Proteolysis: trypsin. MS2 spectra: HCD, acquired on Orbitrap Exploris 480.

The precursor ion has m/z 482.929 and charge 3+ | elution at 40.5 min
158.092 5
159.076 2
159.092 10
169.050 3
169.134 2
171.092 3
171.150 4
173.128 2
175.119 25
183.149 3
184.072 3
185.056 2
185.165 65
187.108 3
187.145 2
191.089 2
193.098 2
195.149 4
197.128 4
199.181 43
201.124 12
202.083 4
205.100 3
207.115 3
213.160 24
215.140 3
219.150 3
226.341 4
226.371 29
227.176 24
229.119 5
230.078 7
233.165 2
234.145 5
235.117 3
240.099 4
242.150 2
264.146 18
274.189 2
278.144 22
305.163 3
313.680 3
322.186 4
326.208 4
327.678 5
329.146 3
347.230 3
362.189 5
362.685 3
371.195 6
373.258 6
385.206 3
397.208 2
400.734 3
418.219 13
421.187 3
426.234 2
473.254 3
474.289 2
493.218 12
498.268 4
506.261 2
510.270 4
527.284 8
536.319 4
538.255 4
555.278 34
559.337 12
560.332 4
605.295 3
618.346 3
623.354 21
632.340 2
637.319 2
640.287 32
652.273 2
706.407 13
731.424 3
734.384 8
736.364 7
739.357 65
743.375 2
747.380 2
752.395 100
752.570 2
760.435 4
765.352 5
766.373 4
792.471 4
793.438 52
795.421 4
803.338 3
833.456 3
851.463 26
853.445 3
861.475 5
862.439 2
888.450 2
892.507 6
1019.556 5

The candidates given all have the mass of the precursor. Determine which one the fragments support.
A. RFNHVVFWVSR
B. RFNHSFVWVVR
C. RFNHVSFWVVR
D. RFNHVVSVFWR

Answer: C

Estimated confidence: 0.99
Peak annotations:
y6 793.438
b4 555.278
y1 175.119
b4^2 278.144
b3 418.219
y5 706.407
y4 559.337
W immonium 159.092
a4 527.284
b6^2 371.195
y7 892.507
y3 373.258
b6-H2O^2 362.189
y1-NH3 158.092
b5^2 327.678
b4-NH3 538.255
b6-NH3^2 362.685
internal SFW 421.187
b5-NH3 637.319
y2 274.189
b7 888.450
Probable second peptide in the scan: IVESTLFR, charge 2, m/z 482.78; its peaks: b2 213.160, y2 322.186, y4 536.319, y5 623.354, y6 752.395, y7 851.463